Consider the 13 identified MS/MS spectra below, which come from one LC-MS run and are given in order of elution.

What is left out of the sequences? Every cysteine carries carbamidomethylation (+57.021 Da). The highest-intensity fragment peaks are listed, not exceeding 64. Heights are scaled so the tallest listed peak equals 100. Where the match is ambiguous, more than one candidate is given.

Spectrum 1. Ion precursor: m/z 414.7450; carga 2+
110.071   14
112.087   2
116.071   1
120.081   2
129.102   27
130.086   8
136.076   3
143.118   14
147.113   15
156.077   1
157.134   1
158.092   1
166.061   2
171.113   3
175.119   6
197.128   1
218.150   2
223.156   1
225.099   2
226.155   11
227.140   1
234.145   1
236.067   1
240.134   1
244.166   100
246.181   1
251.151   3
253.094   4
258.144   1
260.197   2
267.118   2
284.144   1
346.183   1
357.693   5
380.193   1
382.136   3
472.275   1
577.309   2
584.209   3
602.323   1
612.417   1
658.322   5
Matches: {"KVEPDLK": 0.85}
Measured neutral mass: 827.475 Da
Order not shown by the fragments: K1-E3, P4-D5
Fragment matches: 129.102: y1-H2O+, 130.086: y1-NH3+, 147.113: y1+, 260.197: y2+, 472.275: y4+

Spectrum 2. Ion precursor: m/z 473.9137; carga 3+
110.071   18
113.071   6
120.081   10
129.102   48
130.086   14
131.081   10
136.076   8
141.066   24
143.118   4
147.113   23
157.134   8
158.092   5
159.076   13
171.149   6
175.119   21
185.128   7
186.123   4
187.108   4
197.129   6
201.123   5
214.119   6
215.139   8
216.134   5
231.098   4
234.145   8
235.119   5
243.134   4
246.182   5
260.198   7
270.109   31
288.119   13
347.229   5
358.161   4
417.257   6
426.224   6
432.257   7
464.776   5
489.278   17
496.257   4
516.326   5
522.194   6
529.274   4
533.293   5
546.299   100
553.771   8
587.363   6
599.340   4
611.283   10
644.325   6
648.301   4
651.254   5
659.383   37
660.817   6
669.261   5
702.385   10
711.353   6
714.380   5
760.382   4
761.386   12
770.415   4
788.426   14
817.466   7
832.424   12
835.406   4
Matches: {"SKEEIMDAVNKR": 0.90}
Measured neutral mass: 1418.719 Da
Order not shown by the fragments: S1-K2, E3-M6, N10-K11
Fragment matches: 158.092: y1-NH3+, 175.119: y1+, 216.134: b2+, 417.257: y3+, 516.326: y4+, 529.274: y9-H2O++, 587.363: y5+, 702.385: y6+

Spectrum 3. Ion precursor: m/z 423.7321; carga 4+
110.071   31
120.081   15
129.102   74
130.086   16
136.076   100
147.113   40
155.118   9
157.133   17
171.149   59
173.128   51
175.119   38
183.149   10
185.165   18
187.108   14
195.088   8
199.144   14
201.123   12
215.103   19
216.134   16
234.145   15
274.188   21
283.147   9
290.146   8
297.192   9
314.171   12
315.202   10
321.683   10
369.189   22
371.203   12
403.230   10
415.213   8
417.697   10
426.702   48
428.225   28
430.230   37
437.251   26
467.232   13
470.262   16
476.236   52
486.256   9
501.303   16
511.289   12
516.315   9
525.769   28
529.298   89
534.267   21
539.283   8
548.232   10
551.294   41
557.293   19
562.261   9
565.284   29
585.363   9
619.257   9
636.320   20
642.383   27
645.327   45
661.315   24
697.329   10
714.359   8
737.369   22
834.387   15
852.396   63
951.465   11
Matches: {"SKVDVIVVDTAHGHSK": 0.99}
Measured neutral mass: 1690.899 Da
Order not shown by the fragments: S1-K2
Fragment matches: 110.071: immonium H, 129.102: y1-H2O+, 130.086: y1-NH3+, 147.113: y1+, 171.149: internal VV-CO, 187.108: internal VD-CO, 195.088: internal HG, 199.144: internal VV, 215.103: internal VD, 216.134: b2+, 234.145: y2+, 283.147: y5++, 297.192: b3-H2O+, 314.171: internal VDV, 315.202: b3+, 369.189: y7++, 371.203: y3+, 417.697: y8-H2O++, 426.702: y8++, 428.225: y4+, 430.230: b4+, 467.232: y9-H2O++, 476.236: y9++, 501.303: a5+, 511.289: b5-H2O+, 525.769: y10++, 529.298: b5+, 565.284: y5+, 636.320: y6+, 642.383: b6+, 737.369: y7+, 834.387: y8-H2O+, 852.396: y8+, 951.465: y9+
Probably co-isolated: KVEEAYNYVR (3+), giving 175.119: y1+, 274.188: y2+, 437.251: y3+, 486.256: b4+, 551.294: y4+, 557.293: b5+, 714.359: y5+

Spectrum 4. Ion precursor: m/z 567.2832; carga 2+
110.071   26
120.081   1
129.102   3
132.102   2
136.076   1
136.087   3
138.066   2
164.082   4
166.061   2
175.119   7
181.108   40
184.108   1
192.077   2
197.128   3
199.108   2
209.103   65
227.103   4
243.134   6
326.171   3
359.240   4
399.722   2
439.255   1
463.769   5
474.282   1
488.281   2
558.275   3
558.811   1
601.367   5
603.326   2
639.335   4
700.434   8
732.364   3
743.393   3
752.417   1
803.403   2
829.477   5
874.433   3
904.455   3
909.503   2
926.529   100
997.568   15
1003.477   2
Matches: {"QTTAEEIWR": 0.90}
Measured neutral mass: 1132.552 Da
Order not shown by the fragments: Q1-T2, I7-W8
Fragment matches: 175.119: y1+, 474.282: y3+, 558.275: prec-H2O++, 603.326: y4+, 732.364: y5+, 803.403: y6+, 904.455: y7+

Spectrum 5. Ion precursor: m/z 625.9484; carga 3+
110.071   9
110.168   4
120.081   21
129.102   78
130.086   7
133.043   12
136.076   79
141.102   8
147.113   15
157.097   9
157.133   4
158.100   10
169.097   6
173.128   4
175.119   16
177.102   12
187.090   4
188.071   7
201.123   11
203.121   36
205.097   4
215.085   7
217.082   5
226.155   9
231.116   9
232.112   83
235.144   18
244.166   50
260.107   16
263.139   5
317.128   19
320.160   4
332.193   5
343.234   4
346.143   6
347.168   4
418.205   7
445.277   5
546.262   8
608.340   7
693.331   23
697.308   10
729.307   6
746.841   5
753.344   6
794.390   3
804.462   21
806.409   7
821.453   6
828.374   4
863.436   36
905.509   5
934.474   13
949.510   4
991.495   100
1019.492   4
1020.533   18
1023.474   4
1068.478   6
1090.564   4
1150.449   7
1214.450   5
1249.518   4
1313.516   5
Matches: {"GVYVM(+15.99)M(+15.99)FDHYEEVPK": 0.90}
Measured neutral mass: 1874.823 Da
Order not shown by the fragments: G1-V2, M5-E12
Fragment matches: 110.071: immonium H, 120.081: immonium F, 129.102: a2+, 130.086: y1-NH3+, 136.076: immonium Y, 147.113: y1+, 157.097: b2+, 226.155: y2-H2O+, 244.166: y2+, 320.160: b3+, 343.234: y3+, 697.308: y11-CH4SO++, 729.307: y11++
Probably co-isolated: MVDTPVYLNAK (2+), giving 231.116: b2+, 332.193: y3+, 346.143: b3+, 445.277: y4+, 608.340: y5+, 804.462: y7+, 905.509: y8+, 1020.533: y9+

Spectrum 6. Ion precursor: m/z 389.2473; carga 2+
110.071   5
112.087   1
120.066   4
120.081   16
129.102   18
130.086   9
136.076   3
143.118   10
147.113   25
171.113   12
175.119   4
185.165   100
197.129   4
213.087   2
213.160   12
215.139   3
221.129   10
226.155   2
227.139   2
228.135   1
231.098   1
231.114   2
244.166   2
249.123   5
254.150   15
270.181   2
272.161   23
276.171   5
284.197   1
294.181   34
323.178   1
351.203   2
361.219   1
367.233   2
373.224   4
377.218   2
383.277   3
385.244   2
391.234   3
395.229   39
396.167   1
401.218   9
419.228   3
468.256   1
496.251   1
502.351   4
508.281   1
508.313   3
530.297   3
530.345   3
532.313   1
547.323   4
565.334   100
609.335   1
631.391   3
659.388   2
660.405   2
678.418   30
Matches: {"VIGITFK": 0.99}
Measured neutral mass: 776.480 Da
Order not shown by the fragments: none
Fragment matches: 120.081: immonium F, 129.102: y1-H2O+, 130.086: y1-NH3+, 143.118: internal IG-CO, 147.113: y1+, 171.113: internal IG, 185.165: a2+, 197.129: internal IT-H2O, 213.160: b2+, 215.139: internal IT, 221.129: internal TF-CO, 231.114: internal TF-H2O, 249.123: internal TF, 254.150: internal GIT-H2O, 270.181: b3+, 272.161: internal GIT, 276.171: y2-H2O+, 284.197: internal IGI, 294.181: y2+, 377.218: y3-H2O+, 385.244: internal IGIT, 395.229: y3+, 419.228: internal GITF, 508.313: y4+, 547.323: y5-H2O+, 565.334: y5+, 660.405: y6-H2O+, 678.418: y6+

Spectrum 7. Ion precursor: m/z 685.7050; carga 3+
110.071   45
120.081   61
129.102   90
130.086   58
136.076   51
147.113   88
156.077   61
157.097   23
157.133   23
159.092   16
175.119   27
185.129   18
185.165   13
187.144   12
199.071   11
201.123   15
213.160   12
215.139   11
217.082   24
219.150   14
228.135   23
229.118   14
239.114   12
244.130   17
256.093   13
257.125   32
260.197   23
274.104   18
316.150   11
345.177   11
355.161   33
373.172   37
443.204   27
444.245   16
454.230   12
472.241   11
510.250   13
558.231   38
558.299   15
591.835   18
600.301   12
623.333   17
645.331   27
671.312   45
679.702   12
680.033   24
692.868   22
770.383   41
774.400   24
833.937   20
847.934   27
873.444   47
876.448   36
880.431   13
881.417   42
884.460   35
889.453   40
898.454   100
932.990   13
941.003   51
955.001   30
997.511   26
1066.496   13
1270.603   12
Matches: {"RAGTTASLDQLNRYFTIK": 0.90}
Measured neutral mass: 2054.093 Da
Order not shown by the fragments: R1-A6, L8-D9, Q10-R13
Fragment matches: 120.081: immonium F, 129.102: y1-H2O+, 130.086: y1-NH3+, 136.076: immonium Y, 147.113: y1+, 187.144: internal TI-CO, 201.123: internal SL, 215.139: internal TI, 228.135: internal LN, 229.118: internal LD, 260.197: y2+, 316.150: internal SLD, 558.299: b6+, 591.835: y9++, 645.331: b7+, 679.702: prec-H2O+++, 680.033: prec-NH3+++, 692.868: b13++, 774.400: b14++, 847.934: b15++, 873.444: b9+, 889.453: b16-H2O++, 898.454: b16++, 941.003: y17-H2O++, 955.001: b17++

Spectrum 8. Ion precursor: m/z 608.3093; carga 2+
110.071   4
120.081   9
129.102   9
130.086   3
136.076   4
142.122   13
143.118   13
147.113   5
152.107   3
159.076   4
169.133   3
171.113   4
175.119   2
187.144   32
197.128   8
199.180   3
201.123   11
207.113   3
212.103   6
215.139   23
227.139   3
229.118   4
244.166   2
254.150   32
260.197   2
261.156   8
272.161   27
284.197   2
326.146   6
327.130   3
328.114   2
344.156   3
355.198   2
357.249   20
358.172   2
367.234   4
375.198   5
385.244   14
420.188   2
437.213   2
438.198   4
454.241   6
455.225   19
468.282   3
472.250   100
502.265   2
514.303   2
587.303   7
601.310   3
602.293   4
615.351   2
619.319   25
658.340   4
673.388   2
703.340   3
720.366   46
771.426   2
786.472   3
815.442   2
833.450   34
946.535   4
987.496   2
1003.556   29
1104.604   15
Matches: {"DLTDLAPDDLK": 0.90}
Measured neutral mass: 1214.604 Da
Order not shown by the fragments: D1-L2, T3-D4, P7-D9
Fragment matches: 129.102: y1-H2O+, 130.086: y1-NH3+, 147.113: y1+, 201.123: a2+, 229.118: b2+, 260.197: y2+, 587.303: y5+, 658.340: y6+, 771.426: y7+, 987.496: y9+

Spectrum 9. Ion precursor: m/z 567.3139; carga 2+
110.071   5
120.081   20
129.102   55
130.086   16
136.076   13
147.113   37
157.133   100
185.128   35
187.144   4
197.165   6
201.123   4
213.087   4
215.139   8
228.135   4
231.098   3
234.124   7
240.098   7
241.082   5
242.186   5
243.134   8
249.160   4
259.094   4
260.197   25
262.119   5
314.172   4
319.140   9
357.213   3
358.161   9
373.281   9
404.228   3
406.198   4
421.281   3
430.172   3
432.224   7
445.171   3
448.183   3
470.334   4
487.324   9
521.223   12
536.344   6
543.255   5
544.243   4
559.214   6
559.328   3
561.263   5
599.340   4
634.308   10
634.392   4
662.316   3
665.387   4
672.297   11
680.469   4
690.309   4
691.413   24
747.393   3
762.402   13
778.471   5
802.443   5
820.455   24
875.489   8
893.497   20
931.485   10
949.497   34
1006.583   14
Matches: {"ALEEGFNLIK": 0.99}
Measured neutral mass: 1132.613 Da
Order not shown by the fragments: A1-L2
Fragment matches: 120.081: immonium F, 129.102: y1-H2O+, 130.086: y1-NH3+, 147.113: y1+, 157.133: a2+, 185.128: b2+, 215.139: internal LE-CO, 228.135: internal NL, 231.098: internal EE-CO, 234.124: internal FN-CO, 241.082: internal EE-H2O, 243.134: internal LE, 259.094: internal EE, 260.197: y2+, 262.119: internal FN, 314.172: b3+, 319.140: internal GFN, 373.281: y3+, 432.224: internal GFNL, 448.183: internal EGFN, 487.324: y4+, 634.392: y5+, 691.413: y6+, 802.443: y7-H2O+, 820.455: y7+, 931.485: y8-H2O+, 949.497: y8+
Probably co-isolated: KLDIEYILK (2+), giving 242.186: b2+, 357.213: b3+, 536.344: y4+, 599.340: b5+, 665.387: y5+, 762.402: b6+, 778.471: y6+, 875.489: b7+, 893.497: y7+, 1006.583: y8+

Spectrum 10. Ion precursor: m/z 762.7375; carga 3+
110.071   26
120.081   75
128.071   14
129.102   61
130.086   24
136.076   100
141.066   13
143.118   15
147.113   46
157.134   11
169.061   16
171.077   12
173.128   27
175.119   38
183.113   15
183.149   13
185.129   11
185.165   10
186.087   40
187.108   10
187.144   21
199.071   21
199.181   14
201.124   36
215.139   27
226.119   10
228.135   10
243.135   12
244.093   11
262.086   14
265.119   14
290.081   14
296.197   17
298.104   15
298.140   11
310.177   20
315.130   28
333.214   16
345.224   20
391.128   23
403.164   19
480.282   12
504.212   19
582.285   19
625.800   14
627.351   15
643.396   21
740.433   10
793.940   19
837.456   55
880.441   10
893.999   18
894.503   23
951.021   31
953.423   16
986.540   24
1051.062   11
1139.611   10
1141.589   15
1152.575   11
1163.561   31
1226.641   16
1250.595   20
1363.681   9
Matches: {"ANEANLSGEDIREGLTAVISVK": 0.90}
Measured neutral mass: 2285.191 Da
Order not shown by the fragments: A1-N2, G8-D10, I11-I19, S20-V21
Fragment matches: 129.102: y1-H2O+, 130.086: y1-NH3+, 147.113: y1+, 169.061: b2-NH3+, 186.087: b2+, 215.139: y4-NH3++, 298.104: b3-NH3+, 315.130: b3+, 333.214: y3+, 643.396: y12++, 793.940: y15++, 837.456: y16++, 893.999: y17++, 894.503: y17++ 13C, 951.021: y18++, 986.540: y19++, 1051.062: y20++

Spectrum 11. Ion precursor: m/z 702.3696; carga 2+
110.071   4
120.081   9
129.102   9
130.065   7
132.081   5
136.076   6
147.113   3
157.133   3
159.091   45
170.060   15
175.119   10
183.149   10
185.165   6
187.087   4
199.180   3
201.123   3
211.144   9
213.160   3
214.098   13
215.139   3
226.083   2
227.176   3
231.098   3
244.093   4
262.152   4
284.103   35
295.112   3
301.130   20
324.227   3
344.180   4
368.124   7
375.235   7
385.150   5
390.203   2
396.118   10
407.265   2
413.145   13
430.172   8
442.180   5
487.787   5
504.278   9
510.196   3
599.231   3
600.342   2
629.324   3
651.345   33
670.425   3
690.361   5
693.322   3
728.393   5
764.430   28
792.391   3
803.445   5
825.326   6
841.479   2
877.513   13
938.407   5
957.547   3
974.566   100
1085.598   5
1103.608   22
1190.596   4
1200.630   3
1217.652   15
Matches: {"WNEPIIFELSR": 0.99}
Measured neutral mass: 1402.725 Da
Order not shown by the fragments: none
Fragment matches: 120.081: immonium F, 159.091: immonium W, 175.119: y1+, 183.149: internal PI-CO, 199.180: internal II-CO, 201.123: internal LS, 211.144: internal PI, 226.083: internal NE-H2O, 227.176: internal II, 244.093: internal NE, 262.152: y2+, 284.103: b2-NH3+, 301.130: b2+, 324.227: internal PII, 375.235: y3+, 390.203: internal IFE, 413.145: b3-NH3+, 430.172: b3+, 487.787: y8++, 504.278: y4+, 510.196: b4-NH3+, 600.342: internal PIIFE, 651.345: y5+, 764.430: y6+, 877.513: y7+, 957.547: y8-NH3+, 974.566: y8+, 1085.598: y9-H2O+, 1103.608: y9+, 1200.630: y10-NH3+, 1217.652: y10+

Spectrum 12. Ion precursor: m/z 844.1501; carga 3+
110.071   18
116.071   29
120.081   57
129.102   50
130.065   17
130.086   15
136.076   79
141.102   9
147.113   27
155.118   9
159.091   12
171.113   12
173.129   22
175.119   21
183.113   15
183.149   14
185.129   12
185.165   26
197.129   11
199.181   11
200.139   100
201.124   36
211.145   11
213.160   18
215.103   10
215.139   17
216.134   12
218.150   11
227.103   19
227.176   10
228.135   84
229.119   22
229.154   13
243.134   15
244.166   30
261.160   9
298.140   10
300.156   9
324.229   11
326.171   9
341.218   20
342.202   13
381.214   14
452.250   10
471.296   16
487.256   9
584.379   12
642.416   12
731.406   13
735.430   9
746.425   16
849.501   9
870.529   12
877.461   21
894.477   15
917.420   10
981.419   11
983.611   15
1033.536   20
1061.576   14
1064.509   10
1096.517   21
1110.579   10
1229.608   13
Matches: {"ISLSKLVEILSTNAAIHYGLYPK": 0.90}
Measured neutral mass: 2529.428 Da
Order not shown by the fragments: I1-S2, L3-L6, V7-E8, L10-A14, A15-I16, H17-Y21
Fragment matches: 110.071: immonium H, 129.102: y1-H2O+, 130.086: y1-NH3+, 136.076: immonium Y, 147.113: y1+, 173.129: a2+, 183.113: b2-H2O+, 201.124: b2+, 244.166: y2+, 342.202: internal LVE, 487.256: y8-NH3++, 642.416: b6+, 735.430: b14++, 870.529: b8+, 877.461: y7+, 983.611: b9+, 1061.576: y9+

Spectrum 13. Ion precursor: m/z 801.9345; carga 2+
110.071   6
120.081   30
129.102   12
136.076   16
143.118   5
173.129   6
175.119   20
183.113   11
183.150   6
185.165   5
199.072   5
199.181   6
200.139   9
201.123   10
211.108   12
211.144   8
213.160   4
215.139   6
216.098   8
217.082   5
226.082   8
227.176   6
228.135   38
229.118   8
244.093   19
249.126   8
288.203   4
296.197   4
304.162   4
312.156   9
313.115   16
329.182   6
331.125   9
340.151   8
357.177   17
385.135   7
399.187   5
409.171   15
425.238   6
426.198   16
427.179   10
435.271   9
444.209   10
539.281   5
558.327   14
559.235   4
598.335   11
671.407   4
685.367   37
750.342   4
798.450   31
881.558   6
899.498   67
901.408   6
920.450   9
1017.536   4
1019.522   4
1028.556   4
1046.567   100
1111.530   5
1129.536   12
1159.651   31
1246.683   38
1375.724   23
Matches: {"LNESLFTLSYFLR": 0.90}
Measured neutral mass: 1601.854 Da
Order not shown by the fragments: L1-N2
Fragment matches: 120.081: immonium F, 136.076: immonium Y, 173.129: internal SL-CO, 175.119: y1+, 183.113: internal SL-H2O, 199.072: internal ES-H2O, 200.139: a2+, 201.123: internal SL, 211.108: b2-NH3+, 215.139: internal TL, 216.098: internal NE-CO, 217.082: internal ES, 226.082: internal NE-H2O, 228.135: b2+, 244.093: internal NE, 288.203: y2+, 313.115: internal NES-H2O, 329.182: a3+, 331.125: internal NES, 340.151: b3-NH3+, 357.177: b3+, 426.198: b4-H2O+, 427.179: b4-NH3+, 435.271: y3+, 444.209: b4+, 539.281: b5-H2O+, 598.335: y4+, 685.367: y5+, 798.450: y6+, 899.498: y7+, 1028.556: y8-H2O+, 1046.567: y8+, 1159.651: y9+, 1246.683: y10+, 1375.724: y11+

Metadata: Enzymatic digestion was performed using trypsin. Note that the data were acquired on Orbitrap Exploris 480 with HCD fragmentation.